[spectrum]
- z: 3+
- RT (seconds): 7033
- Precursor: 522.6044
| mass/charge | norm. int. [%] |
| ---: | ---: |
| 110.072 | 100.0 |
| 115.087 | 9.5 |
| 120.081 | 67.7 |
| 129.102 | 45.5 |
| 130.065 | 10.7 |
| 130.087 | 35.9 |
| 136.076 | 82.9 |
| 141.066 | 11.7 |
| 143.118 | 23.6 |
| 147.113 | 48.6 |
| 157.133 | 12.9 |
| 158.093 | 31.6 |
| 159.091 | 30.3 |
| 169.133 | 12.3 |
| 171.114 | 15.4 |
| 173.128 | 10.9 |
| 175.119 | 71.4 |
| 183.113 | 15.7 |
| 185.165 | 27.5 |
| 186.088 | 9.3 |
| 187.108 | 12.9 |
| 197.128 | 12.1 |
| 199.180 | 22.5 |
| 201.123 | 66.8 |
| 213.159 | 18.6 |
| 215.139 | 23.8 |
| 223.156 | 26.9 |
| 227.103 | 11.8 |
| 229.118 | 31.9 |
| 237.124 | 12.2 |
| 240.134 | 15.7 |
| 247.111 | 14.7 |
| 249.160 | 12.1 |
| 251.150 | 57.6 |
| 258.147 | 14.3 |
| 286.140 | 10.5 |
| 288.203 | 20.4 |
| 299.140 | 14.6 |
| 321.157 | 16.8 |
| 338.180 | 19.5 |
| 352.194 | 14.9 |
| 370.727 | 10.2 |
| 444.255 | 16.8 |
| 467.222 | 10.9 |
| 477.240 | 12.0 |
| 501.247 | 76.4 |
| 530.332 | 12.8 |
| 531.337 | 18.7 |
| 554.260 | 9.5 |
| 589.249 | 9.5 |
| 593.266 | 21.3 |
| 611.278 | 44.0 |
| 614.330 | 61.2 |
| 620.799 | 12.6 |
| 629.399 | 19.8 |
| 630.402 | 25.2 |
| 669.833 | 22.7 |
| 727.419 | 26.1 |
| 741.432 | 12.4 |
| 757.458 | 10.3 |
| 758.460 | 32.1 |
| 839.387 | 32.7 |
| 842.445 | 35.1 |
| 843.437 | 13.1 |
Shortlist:
#1 HLTN[+0.9840]SGIDLLYYR (0.98)
Modified residues: deamidation on N4
Chemical formula: C71H108N18O22
Theoretical neutral mass: 1564.7886 Da
Precursor error: +1.8 ppm
Matched intensity: 57%
Bond coverage: 11 of 12
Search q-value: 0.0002
From protein: Carboxypeptidase (ctsa-2, Q94269)
Protein positions: 216-228
Protein's organism: Caenorhabditis elegans
Precursor neutral mass: 1564.791 Da
Fragment annotation:
110.072  immonium H
136.076  immonium Y
143.118  internal-GI-CO
158.093  y1-NH3+
171.114  internal-GI
175.119  y1+
197.128  internal-LT-H2O
201.123  internal-ID-CO
215.139  internal-LT
223.156  a2+
229.118  internal-ID
240.134  internal-SGI-H2O
251.150  b2+
258.147  internal-SGI
286.140  internal-GID
321.157  y2-NH3+
338.180  y2+
352.194  b3+
467.222  b4+
501.247  y3+
554.260  b5+
593.266  b6-H2O+
611.278  b6+
614.330  y4+
727.419  y5+
839.387  b8+
842.445  y6+

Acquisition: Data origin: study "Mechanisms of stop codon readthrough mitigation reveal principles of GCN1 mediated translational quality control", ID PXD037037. Species in the dataset: Caenorhabditis elegans and Homo sapiens. The enzyme used for digestion was trypsin. Fragmentation: HCD; instrument: Q Exactive HF.